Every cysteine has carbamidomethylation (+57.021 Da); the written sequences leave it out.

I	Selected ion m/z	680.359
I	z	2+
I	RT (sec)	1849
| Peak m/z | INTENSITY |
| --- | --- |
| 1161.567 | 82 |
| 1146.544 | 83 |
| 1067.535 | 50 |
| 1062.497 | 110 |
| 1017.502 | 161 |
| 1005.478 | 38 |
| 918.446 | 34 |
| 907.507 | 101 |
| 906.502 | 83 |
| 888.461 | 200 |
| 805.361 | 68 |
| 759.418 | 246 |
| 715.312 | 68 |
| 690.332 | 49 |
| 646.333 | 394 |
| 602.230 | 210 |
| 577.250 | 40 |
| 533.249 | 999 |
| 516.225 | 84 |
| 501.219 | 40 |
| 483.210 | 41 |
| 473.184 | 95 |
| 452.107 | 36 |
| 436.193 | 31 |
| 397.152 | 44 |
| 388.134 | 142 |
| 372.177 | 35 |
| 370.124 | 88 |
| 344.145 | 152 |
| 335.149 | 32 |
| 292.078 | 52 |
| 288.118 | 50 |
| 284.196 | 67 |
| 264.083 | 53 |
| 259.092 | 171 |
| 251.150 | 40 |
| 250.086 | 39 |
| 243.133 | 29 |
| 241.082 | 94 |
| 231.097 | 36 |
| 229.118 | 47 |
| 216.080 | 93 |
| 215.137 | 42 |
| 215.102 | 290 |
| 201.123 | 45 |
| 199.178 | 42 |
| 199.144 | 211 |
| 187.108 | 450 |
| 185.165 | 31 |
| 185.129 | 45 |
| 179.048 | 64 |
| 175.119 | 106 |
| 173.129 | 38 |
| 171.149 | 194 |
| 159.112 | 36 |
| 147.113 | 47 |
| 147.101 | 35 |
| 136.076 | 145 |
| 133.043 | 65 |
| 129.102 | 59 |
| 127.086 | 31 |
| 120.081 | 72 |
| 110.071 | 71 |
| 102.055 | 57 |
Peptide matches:
  VVVGSLDLNQCR [good, 90%]
Modifications: only the fixed ones | Intensity explained: 15% | Bond coverage: 9 of 11 | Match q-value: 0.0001 | Measured neutral mass: 1358.703 Da
Ion assignments:
- 133.043: C(cam) immonium
- 171.149: a2
- 175.119: y1
- 199.144: b2
- 335.149: y2
- 577.250: y4
- 690.332: y5
- 805.361: y6
- 918.446: y7
- 1005.478: y8
- 1062.497: y9
- 1161.567: y10
Another precursor seems to contribute: DVEEEIIPTCR (2+, m/z 680.82): b2 215.102, b3 344.145, b4 473.184, y4 533.249, b5 602.230, y5 646.333, b6 715.312, y6 759.418, y7 888.461, y8 1017.502, y9 1146.544

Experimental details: The analysed material came from Arabidopsis thaliana. The sample: material: anthers; time: flower stage 12-15; genotype: wild type; extract: anti-FLAG immunoprecipitation. The protease used was trypsin. Acquisition details: instrument LTQ, fragmentation HCD.